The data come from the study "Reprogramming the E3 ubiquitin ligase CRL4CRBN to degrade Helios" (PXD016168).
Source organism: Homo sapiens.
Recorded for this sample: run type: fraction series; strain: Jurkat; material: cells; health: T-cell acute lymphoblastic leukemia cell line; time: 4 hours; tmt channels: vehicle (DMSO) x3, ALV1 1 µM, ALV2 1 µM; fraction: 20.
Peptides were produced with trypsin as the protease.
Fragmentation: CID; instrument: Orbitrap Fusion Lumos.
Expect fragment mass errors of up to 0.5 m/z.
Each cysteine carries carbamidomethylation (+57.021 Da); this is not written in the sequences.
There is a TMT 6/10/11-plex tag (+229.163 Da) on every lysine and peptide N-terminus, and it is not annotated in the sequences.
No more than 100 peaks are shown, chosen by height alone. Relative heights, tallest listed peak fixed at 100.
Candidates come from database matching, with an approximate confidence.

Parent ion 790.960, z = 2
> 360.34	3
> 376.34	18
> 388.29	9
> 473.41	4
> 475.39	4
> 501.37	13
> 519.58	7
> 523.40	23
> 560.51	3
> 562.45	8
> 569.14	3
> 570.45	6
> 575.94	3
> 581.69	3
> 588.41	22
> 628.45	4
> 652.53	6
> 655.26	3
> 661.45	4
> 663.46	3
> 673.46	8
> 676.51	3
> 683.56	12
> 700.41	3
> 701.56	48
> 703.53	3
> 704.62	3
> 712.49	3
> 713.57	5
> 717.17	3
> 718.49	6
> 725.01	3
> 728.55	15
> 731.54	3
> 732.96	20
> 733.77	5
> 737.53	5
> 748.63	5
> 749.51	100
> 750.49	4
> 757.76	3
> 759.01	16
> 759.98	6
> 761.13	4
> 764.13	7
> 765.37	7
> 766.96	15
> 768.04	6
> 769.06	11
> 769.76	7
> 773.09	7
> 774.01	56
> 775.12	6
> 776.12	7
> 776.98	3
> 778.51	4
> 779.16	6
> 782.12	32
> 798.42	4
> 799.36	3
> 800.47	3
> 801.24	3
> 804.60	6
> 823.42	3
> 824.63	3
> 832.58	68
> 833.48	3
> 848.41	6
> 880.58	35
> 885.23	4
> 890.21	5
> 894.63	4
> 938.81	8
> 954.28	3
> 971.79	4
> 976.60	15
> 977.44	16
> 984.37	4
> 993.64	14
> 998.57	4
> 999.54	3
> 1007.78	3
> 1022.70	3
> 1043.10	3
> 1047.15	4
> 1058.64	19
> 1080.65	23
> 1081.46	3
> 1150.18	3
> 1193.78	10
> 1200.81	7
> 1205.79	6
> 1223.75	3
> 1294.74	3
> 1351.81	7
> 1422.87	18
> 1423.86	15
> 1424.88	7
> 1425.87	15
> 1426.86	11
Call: GTLSLMPEFK
Match confidence: 99%
Modified residues: only the fixed ones; Monoisotopic mass: 1579.9049 Da; Intensity explained: 52%; Residues the ladder does not order: none
Assigned peaks: 749.51 y4, 832.58 b6, 701.56 b5, 880.58 y5, 782.12 precursor-H2O(2+), 523.40 y2, 1080.65 y7, 588.41 b4, 1058.64 b8, 376.34 y1, 976.60 y6-NH3, 993.64 y6, 501.37 b3, 683.56 b5-H2O, 1193.78 y8, 388.29 b2, 673.46 a5, 1205.79 b9, 570.45 b4-H2O, 652.53 y3, 750.49 y4 iso1, 473.41 a3, 1081.46 y7 iso1, 560.51 a4, 833.48 b6 iso1, 1294.74 y9, 731.54 y4-H2O, 360.34 a2